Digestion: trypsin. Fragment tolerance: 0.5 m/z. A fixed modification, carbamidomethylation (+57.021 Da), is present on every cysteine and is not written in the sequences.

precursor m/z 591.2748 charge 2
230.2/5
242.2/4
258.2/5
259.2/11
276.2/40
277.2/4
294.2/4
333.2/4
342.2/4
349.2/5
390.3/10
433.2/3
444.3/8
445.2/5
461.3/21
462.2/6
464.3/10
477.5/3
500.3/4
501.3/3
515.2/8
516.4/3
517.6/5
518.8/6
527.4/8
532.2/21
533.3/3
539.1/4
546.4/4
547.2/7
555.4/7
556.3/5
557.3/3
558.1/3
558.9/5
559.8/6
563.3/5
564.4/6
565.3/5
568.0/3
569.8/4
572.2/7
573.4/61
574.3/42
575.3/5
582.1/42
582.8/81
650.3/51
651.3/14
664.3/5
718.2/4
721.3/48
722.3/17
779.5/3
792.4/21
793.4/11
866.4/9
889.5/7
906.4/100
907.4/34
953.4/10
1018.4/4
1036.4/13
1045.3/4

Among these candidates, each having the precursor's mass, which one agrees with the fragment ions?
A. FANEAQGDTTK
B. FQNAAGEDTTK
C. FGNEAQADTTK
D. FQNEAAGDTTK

Answer: B
Counting the matched b and y ions gives 7 for A, 12 for B, 5 for C and 9 for D.

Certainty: near certain
What each peak is:
* 349.2 = y3
* 464.3 = y4
* 650.3 = y6
* 721.3 = y7
* 792.4 = y8
* 906.4 = y9
* 276.2 = b2
* 390.3 = b3
* 461.3 = b4
* 532.2 = b5
* 718.2 = b7
* 230.2 = y2-H2O
* 889.5 = y9-NH3
* 258.2 = b2-H2O
* 259.2 = b2-NH3
* 444.3 = b4-NH3
* 515.2 = b5-NH3
* 572.2 = b6-NH3
* 1018.4 = b10-NH3
* 433.2 = a4
* 582.1 = precursor-H2O 2+
* 462.2 = b4 isotope
* 516.4 = b5-NH3 isotope
* 533.3 = b5 isotope
* 651.3 = y6 isotope
* 722.3 = y7 isotope
* 793.4 = y8 isotope
* 907.4 = y9 isotope